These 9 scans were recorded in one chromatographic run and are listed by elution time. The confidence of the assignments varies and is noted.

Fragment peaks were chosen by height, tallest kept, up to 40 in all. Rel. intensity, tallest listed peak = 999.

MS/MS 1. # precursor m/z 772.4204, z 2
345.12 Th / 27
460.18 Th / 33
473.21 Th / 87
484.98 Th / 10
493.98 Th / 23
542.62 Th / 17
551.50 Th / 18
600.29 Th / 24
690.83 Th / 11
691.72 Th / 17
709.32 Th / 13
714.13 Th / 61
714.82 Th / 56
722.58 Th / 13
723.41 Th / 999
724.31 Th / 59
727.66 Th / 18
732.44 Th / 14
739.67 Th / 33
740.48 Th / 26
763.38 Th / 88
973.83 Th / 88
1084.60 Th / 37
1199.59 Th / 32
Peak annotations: y2 (473.21), y5 (1084.60), y6 (1199.59), y6(2+) (600.29), b1 (345.12), b2 (460.18), y4-H2O (709.32), y5-H3PO4(2+) (493.98), precursor-H3PO4(2+) (723.41), precursor-H2O(2+) (763.38)
Call: (+229.16)-DDK(+229.16)SS(+79.97)PK(+229.16)
Probability: 0.80
Other contenders: (+229.16)-DDK(+229.16)S(+79.97)SPK(+229.16) 0.20
These differ only in where the modification sits.

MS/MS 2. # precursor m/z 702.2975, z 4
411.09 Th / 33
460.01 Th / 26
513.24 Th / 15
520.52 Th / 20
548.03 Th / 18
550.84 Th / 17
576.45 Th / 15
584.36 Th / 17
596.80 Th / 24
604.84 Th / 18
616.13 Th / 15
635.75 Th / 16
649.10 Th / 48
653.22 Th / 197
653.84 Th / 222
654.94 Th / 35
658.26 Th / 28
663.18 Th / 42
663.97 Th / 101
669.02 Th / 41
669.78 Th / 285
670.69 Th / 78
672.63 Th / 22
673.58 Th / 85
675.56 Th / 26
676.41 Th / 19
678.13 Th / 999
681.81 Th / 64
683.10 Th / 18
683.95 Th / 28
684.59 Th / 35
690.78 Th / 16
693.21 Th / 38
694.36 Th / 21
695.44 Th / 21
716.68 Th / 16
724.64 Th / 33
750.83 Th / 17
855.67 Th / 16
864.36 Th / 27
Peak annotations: b2 (460.01), precursor-H3PO4(4+) (678.13)
Call: (+229.16)-DDSHS(+79.97)AEDS(+79.97)EDEK(+229.16)DDHK(+229.16)
Probability: 0.40
Other contenders: (+229.16)-DDS(+79.97)HSAEDS(+79.97)EDEK(+229.16)DDHK(+229.16) 0.25; (+229.16)-DDS(+79.97)HS(+79.97)AEDSEDEK(+229.16)DDHK(+229.16) 0.20
These differ only in where the modification sits.

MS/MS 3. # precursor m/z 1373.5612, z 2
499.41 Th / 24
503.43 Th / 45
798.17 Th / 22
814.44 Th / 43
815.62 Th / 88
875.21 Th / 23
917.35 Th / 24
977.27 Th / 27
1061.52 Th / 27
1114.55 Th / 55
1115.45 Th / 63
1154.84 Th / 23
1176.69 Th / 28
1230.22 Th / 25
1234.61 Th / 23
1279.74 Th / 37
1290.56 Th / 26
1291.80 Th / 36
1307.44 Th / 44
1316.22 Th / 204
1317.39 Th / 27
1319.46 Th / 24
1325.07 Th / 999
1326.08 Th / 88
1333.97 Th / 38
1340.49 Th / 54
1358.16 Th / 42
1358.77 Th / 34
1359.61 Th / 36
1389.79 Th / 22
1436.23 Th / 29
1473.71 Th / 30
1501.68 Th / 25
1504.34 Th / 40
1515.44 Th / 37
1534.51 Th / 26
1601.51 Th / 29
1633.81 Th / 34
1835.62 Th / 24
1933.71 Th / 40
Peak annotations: y4 (499.41), y6 (814.44), y9 (1114.55), y11 (1358.77), y12 (1473.71), b3 (503.43), y11-H2O (1340.49), b10-H3PO4 (1290.56), b12-H3PO4 (1534.51), precursor-H3PO4(2+) (1325.07), y11+i (1359.61)
Call: (+229.16)-SADC(+57.02)SVQT(+79.97)DDEDNADWEQPVR
Probability: 0.60
Other contenders: (+229.16)-SADC(+57.02)S(+79.97)VQTDDEDNADWEQPVR 0.25; other 0.15
These differ only in where the modification sits.

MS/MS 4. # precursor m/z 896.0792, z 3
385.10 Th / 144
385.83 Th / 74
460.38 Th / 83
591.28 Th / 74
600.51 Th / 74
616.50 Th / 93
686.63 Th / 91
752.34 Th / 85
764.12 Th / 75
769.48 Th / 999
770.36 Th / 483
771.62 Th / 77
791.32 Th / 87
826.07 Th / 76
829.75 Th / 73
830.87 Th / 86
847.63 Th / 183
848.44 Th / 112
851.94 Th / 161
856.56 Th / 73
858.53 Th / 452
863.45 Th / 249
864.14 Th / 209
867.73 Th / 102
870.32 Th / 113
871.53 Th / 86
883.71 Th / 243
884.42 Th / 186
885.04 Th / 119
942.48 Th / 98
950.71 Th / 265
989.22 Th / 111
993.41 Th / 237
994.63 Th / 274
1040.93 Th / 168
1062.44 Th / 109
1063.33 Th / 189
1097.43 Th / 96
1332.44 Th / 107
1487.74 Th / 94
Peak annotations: y4 (460.38), y7 (769.48), y8 (870.32), y11(2+) (600.51), y14(2+) (764.12), y15(2+) (847.63), b4 (616.50), b7 (993.41), b11 (1487.74), b13(2+) (858.53), y11-H2O(2+) (591.28), b8-H3PO4 (1062.44), b12-H3PO4(2+) or y7-NH3 (752.34), precursor-H3PO4(3+) (863.45), y7+i (770.36)
Call: (+229.16)-DVATS(+79.97)PIS(+79.97)PTENNTTPPDALTR
Probability: 0.75
Other contenders: other 0.25

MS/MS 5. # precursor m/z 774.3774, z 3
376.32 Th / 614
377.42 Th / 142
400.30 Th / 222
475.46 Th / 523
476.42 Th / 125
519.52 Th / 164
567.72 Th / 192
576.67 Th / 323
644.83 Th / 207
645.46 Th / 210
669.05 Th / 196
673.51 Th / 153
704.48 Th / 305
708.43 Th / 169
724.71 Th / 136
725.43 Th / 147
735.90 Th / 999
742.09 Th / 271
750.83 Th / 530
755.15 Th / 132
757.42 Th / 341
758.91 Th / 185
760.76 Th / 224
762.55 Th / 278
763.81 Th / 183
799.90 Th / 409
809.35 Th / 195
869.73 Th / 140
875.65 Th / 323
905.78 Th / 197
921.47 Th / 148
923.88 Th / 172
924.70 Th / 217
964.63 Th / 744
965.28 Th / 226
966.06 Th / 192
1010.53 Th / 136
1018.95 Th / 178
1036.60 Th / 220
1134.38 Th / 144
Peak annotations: y1 (376.32), y2 (475.46), y4 (704.48), b14(2+) (809.35), b16(2+) (923.88), b12-H2O(2+) (708.43), b14-H3PO4(2+) (760.76), b17-H2O(2+) (964.63), b10(2+) or y3 (576.67), precursor-H3PO4(3+) (742.09), y1+i (377.42), y2+i (476.42)
Call: (+229.16)-GQGTAS(+79.97)PGSVS(+79.97)DLAQTVK(+229.16)
Probability: 0.45
Other contenders: (+229.16)-GQGTAS(+79.97)PGS(+79.97)VSDLAQTVK(+229.16) 0.35; other 0.20
These differ only in where the modification sits.

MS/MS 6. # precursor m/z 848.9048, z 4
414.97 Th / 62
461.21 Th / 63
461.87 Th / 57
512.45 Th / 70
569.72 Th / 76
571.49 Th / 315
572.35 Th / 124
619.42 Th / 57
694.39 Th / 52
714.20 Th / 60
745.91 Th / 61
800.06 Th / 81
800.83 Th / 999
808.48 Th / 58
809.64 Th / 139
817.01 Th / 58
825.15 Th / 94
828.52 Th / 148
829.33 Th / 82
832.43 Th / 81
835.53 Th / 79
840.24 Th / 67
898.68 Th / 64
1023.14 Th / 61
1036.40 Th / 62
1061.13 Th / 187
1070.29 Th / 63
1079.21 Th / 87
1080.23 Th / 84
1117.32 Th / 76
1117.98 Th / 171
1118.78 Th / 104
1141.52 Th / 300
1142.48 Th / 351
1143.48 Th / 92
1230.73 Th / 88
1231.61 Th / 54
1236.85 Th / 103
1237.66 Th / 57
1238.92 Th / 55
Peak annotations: y7 (828.52), y7(2+) (414.97), y10 (1141.52), y10(2+) (571.49), y19(2+) (1079.21), b5 (808.48), b14(2+) (898.68), b17-H2O(2+) (1061.13), y22(2+) or b9 (1236.85), y7+i (829.33)
Call: (+229.16)-ATT(+79.97)PQLTDVSEDLDQQSLPSEPEEALNR
Probability: 0.45
Other contenders: (+229.16)-AT(+79.97)TPQLTDVSEDLDQQSLPSEPEEALNR 0.10; other 0.45
These differ only in where the modification sits.

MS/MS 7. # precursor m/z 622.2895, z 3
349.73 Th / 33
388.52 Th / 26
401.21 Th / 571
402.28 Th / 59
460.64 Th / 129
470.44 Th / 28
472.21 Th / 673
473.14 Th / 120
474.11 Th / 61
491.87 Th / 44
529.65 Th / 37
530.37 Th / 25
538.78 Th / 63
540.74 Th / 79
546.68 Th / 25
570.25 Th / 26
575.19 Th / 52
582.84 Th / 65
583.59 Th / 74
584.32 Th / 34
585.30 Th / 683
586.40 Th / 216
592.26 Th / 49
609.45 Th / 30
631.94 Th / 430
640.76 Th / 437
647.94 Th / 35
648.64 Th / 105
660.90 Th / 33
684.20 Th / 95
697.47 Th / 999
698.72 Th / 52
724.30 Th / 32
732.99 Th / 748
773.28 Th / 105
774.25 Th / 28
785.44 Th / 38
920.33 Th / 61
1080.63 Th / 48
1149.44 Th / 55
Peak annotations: y3 (401.21), y4 (472.21), y5 (585.30), y6(2+) (349.73), y7 (785.44), y9(2+) (546.68), b5 (773.28), b6 (920.33), b6(2+) (460.64), b7(2+) (540.74), b8(2+) (584.32), b9(2+) (640.76), b10(2+) (697.47), b11(2+) (732.99), b4-H2O (684.20), b7-H3PO4(2+) (491.87), b8-H2O (1149.44), b8-H2O(2+) (575.19), b9-H2O(2+) (631.94), b10-H3PO4(2+) (648.64), y3+i (402.28), y5+i (586.40), b5+i (774.25)
Call: (+229.16)-SMS(+79.97)SAFC(+57.02)SLLAPER
Probability: 0.50
Other contenders: (+229.16)-SMSS(+79.97)AFC(+57.02)SLLAPER 0.35; (+229.16)-S(+79.97)MSSAFC(+57.02)SLLAPER 0.15
These differ only in where the modification sits.

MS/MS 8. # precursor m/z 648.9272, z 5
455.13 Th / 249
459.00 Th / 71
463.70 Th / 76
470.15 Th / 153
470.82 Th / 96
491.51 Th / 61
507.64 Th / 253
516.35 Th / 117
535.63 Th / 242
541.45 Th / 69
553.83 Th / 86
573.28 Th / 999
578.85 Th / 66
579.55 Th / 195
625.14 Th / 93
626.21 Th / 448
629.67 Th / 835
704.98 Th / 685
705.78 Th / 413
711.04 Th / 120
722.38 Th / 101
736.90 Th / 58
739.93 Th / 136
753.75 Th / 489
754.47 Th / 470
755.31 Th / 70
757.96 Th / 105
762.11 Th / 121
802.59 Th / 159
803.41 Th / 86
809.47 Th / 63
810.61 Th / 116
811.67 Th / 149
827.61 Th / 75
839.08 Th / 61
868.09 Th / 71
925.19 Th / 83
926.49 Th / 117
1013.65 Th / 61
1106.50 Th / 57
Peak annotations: y13(2+) (753.75), y14(2+) (810.61), b3 (516.35), b6 (827.61), b7 (926.49), b8 (1013.65), b14(2+) (811.67), b15(2+) (868.09), y13-H3PO4(2+) (704.98), b6-H2O (809.47), b14-H2O(2+) (802.59), b8(2+) or y9-H3PO4(2+) (507.64), y17-H3PO4(2+) or y16(2+) (925.19), precursor-H3PO4(5+) (629.67)
Call: (+229.16)-GTQLPTVSPSPPVMIPTVPHTEYIEGS(+79.97)P
Probability: 0.60
Other contenders: (+229.16)-GTQLPTVSPS(+79.97)PPVMIPTVPHTEYIEGSP 0.05; (+229.16)-GTQLPTVSPSPPVMIPTVPHT(+79.97)EYIEGSP 0.05; (+229.16)-GTQLPTVSPSPPVMIPTVPHTEY(+79.97)IEGSP 0.05; other 0.25
These differ only in where the modification sits.

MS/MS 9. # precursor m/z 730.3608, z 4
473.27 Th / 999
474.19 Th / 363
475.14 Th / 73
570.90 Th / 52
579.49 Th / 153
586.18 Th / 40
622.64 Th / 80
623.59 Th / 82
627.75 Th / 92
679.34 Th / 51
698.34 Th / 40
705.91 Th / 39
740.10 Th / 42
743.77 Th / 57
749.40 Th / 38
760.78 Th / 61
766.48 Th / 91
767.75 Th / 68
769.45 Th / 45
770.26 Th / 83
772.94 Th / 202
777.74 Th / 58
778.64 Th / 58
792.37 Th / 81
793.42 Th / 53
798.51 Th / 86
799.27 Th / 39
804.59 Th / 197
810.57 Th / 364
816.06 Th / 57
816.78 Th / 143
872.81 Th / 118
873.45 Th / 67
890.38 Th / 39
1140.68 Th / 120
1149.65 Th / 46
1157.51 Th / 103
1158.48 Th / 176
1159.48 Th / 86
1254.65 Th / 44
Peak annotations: y2 (473.27), y12(2+) (767.75), y14(2+) (872.81), b6 (890.38), y5-NH3 (769.45), b6-H3PO4 (792.37), b9-H2O (1157.51), b10-H2O (1254.65), y2+i (474.19), b6-H3PO4+i (793.42)
Call: (+229.16)-S(+79.97)APSS(+79.97)APSTPLSTDAPEFLSIPK(+229.16)
Probability: 0.10
Other contenders: (+229.16)-S(+79.97)APS(+79.97)SAPSTPLSTDAPEFLSIPK(+229.16) 0.10; (+229.16)-SAPS(+79.97)S(+79.97)APSTPLSTDAPEFLSIPK(+229.16) 0.10; (+229.16)-SAPS(+79.97)SAPSTPLSTDAPEFLS(+79.97)IPK(+229.16) 0.10; other 0.60
These differ only in where the modification sits.

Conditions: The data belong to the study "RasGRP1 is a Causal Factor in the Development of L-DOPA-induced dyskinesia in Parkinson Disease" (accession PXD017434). This one is from Mus musculus. Conditions of this sample: material: striatum; treatment: L-DOPA; extract: phosphopeptide enrichment (Fe-NTA). Proteins were cut into peptides with trypsin. Which instrument and fragmentation? Orbitrap Fusion and CID. Low-resolution MS/MS; allow 0.5 m/z on fragment masses.